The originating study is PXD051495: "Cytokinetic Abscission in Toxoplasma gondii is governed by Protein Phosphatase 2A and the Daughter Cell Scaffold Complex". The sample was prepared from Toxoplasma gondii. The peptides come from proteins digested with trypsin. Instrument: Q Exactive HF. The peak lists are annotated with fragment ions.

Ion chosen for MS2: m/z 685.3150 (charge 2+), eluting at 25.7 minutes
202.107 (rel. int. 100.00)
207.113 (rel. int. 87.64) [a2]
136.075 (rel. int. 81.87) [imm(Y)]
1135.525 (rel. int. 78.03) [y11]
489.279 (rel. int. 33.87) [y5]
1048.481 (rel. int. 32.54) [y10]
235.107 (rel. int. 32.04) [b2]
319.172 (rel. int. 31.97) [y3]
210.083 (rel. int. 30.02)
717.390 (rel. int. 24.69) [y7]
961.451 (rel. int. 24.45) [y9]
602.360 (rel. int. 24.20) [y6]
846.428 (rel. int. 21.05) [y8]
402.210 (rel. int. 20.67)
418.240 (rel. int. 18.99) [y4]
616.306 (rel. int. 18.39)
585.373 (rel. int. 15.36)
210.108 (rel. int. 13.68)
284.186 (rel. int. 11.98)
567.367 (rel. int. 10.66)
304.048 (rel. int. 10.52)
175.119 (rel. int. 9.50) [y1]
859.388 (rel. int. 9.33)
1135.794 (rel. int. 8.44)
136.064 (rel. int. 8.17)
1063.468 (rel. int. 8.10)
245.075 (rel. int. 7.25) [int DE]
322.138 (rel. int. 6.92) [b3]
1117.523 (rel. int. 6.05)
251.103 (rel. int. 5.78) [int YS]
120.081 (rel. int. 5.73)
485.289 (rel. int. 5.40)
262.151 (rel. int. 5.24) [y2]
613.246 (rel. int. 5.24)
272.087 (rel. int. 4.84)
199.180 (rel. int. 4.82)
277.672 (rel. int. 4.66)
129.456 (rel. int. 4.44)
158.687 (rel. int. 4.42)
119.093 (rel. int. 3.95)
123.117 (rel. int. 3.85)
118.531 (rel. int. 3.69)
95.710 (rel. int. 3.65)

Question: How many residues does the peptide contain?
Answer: Number of residues: 13.

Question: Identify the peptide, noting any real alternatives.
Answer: AYSSDEDLAVGSR
Posterior probability: 99%

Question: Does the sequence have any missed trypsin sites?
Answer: No site was missed.

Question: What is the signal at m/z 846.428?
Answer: The m/z 846.428 peak is y8, meaning the last 8 residues (EDLAVGSR), charge 1+.

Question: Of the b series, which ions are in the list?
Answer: b2 and b3.